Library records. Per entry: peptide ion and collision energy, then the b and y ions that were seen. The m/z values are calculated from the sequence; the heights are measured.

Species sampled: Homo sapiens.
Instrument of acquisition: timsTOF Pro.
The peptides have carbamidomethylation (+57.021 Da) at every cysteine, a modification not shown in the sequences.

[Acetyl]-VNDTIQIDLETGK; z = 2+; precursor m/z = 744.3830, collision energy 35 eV
256.1292 : 58% "b2"
305.1819 : 69% "y3"
371.1561 : 97% "b3"
434.2245 : 53% "y4"
472.2038 : 39% "b4"
547.3086 : 46% "y5"
662.3356 : 61% "y6"
713.3464 : 48% "b6"
775.4196 : 43% "y7"
826.4305 : 32% "b7"
903.4782 : 100% "y8"
941.4575 : 33% "b8"
1016.5623 : 25% "y9"
1117.6100 : 39% "y10"
1183.5841 : 11% "b10"
1232.6368 : 39% "y11"
1346.6798 : 17% "y12"

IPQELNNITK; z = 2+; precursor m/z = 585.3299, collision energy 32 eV
211.1441 : 62% "b2"
248.1605 : 50% "y2"
339.2027 : 54% "b3"
468.2453 : 52% "b4"
475.2875 : 32% "y4"
581.3293 : 50% "b5"
589.3304 : 29% "y5"
695.3723 : 59% "b6"
702.4145 : 54% "y6"
809.4152 : 99% "b7"
831.4570 : 100% "y7"
922.4993 : 11% "b8"
959.5156 : 52% "y8"
1056.5684 : 38% "y9"

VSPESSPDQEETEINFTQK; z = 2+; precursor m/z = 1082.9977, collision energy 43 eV
376.2191 : 74% "y3"
413.2031 : 67% "b4"
500.2351 : 73% "b5"
523.2875 : 32% "y4"
587.2672 : 67% "b6"
637.3304 : 36% "y5"
684.3199 : 24% "b7"
750.4145 : 100% "y6"
799.3469 : 49% "b8"
879.4570 : 85% "y7"
927.4054 : 14% "b9"
980.5048 : 14% "y8"
1056.4480 : 32% "b10"
1109.5474 : 93% "y9"
1185.4906 : 10% "b11"
1238.5900 : 10% "y10"
1415.5809 : 44% "b13"
1578.7281 : 49% "y13"

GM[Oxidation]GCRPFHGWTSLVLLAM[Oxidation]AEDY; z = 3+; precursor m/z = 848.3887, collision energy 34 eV
297.1081 : 51% "y2"
426.1507 : 59% "y3"
497.1878 : 35% "y4"
644.2232 : 21% "y5"
715.2603 : 44% "y6"
752.3347 : 66% "b13++"
801.8688 : 100% "b14++"
858.4109 : 45% "b15++"
914.9529 : 50% "b16++"
941.4285 : 29% "y8"
959.3975 : 9% "b8"
1023.9892 : 48% "b18++"
1059.5077 : 61% "b19++"
1061.5249 : 10% "y18++"
1124.0291 : 44% "b20++"
1181.5425 : 9% "b21++"

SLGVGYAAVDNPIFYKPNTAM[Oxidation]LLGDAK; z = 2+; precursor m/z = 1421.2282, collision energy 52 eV
390.1983 : 63% "y4"
503.2824 : 61% "y5"
577.2980 : 49% "b6"
616.3665 : 46% "y6"
648.3351 : 68% "b7"
719.3723 : 89% "b8"
818.4407 : 68% "b9"
933.4677 : 100% "b10"
935.4866 : 33% "y9"
1047.5105 : 39% "b11"
1146.5824 : 65% "y11"

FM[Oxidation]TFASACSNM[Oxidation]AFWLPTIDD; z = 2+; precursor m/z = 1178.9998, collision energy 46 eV
362.1558 : 29% "y3"
396.1588 : 25% "b3"
543.2272 : 30% "b4"
560.2562 : 100% "y5"
614.2643 : 7% "b5"
673.3403 : 47% "y6"
772.3334 : 7% "b7"
859.4196 : 37% "y7"
932.3641 : 7% "b8"
1006.4880 : 7% "y8"
1133.4391 : 23% "b10"
1280.4745 : 15% "b11"
1351.5116 : 36% "b12"
1684.6593 : 8% "b14"